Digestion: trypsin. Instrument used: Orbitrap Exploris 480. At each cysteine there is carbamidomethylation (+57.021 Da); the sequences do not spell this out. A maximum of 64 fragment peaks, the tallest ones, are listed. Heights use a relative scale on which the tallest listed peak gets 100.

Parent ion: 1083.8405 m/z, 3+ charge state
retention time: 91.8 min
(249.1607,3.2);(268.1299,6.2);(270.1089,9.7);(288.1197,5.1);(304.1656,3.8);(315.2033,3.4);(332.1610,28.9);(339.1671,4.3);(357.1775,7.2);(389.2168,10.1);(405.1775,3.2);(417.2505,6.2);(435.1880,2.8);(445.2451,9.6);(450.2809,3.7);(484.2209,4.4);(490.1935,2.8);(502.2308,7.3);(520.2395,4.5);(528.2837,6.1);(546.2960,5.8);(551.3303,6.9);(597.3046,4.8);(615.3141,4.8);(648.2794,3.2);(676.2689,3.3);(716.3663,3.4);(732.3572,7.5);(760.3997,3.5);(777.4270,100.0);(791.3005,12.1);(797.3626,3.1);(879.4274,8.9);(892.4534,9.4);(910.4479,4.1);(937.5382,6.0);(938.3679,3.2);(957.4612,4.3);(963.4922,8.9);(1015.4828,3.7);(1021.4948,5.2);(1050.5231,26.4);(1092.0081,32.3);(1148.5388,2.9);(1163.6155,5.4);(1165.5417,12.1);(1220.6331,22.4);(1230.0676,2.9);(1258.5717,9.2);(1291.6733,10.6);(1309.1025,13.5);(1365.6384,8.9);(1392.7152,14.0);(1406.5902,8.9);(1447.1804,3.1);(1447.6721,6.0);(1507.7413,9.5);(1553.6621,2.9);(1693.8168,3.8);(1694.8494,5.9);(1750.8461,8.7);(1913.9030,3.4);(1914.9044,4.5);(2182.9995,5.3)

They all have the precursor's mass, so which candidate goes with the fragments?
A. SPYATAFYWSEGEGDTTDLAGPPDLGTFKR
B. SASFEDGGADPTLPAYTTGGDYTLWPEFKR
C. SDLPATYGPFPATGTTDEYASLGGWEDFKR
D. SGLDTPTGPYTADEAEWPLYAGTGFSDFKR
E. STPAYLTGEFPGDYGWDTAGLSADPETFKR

Candidate E. b and y ions with a match: 4 for A, 1 for B, 1 for C, 2 for D and 26 for E.

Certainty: firm, 99%
Fragment matches: 268.13 b3-H2O | 270.11 internal PGD | 288.12 internal TGE | 332.16 internal PAY | 339.17 b4-H2O | 357.18 b4 | 389.22 y6^2+ | 435.19 internal TGEF | 445.25 internal PAYL | 450.28 y3 | 490.19 internal PGDYG | 502.23 b5-H2O | 520.24 b5 | 546.30 internal PAYLT | 551.33 y4 | 615.31 b6-H2O | 676.27 internal PGDYGW | 716.37 b7-H2O | 760.40 y6-NH3 | 777.43 y6 | 892.45 y7 | 957.46 y17^2+ | 963.49 y8 | 1050.52 y9 | 1092.01 y20^2+ | 1163.62 y10 | 1165.54 y21^2+ | 1220.63 y11 | 1230.07 y22^2+ | 1258.57 y23^2+ | 1291.67 y12 | 1309.10 y24^2+ | 1365.64 y25^2+ | 1392.72 y13 | 1447.18 y26^2+ | 1447.67 y26^2+ iso1 | 1507.74 y14 | 1693.82 y15 | 1750.85 y16 | 1913.90 y17 | 1914.90 y17 iso1 | 2183.00 y20